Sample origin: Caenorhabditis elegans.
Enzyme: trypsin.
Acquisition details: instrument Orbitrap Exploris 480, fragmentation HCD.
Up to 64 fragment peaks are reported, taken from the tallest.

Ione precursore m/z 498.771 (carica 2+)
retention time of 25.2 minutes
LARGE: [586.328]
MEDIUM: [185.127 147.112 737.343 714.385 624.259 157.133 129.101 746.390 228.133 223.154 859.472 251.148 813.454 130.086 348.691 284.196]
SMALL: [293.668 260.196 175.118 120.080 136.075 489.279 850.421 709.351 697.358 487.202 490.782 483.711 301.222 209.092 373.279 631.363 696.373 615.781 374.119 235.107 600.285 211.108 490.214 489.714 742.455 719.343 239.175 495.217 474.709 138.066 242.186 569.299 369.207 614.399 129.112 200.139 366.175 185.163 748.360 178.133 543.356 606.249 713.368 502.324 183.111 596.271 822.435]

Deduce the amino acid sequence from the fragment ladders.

Given a precursor m/z of 498.771 and a charge of 2+, the neutral mass equals 995.527 Da.

y series, C-terminal end first, starting from the mass of water plus a proton (19.018):
y1 147.112: +128.094 = K
y2 260.196: +113.084 = L/I
y3 373.279: +113.083 = L/I
y4 502.324: +129.045 = E
y5 631.363: +129.039 = E
y6 746.390: +115.027 = D
y7 859.472: +113.082 = L/I
Mass difference, last y ion to MH+: 137.06 = H

The b series is read from the N-terminus and starts from a proton (1.007):
b2 251.148: +250.141 = a gap consistent with H + L/I
b3 366.175: +115.027 = D
b4 495.217: +129.042 = E
b5 624.259: +129.042 = E
b6 737.343: +113.084 = L/I
b7 850.421: +113.078 = L/I
From the final b ion to the whole peptide (MH+ minus water): 128.10 = K

The matched peptide is HLDEELLK, calculated mass 995.529 Da. The ladders do not distinguish L from I.

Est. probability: 0.99
Fragment assignments: y1+ at 147.112; y2+ at 260.196; y3+ at 373.279; y4+ at 502.324; y5+ at 631.363; y6+ at 746.390; y7+ at 859.472; b2+ at 251.148; b3+ at 366.175; b4+ at 495.217; b5+ at 624.259; b6+ at 737.343; b7+ at 850.421; y1-H2O+ at 129.101; y1-NH3+ at 130.086; y2-H2O+ at 242.186; b5-H2O+ at 606.249; a2+ at 223.154; a6+ at 709.351; a7+ at 822.435; internal DEE at 374.119; internal LDEE at 487.202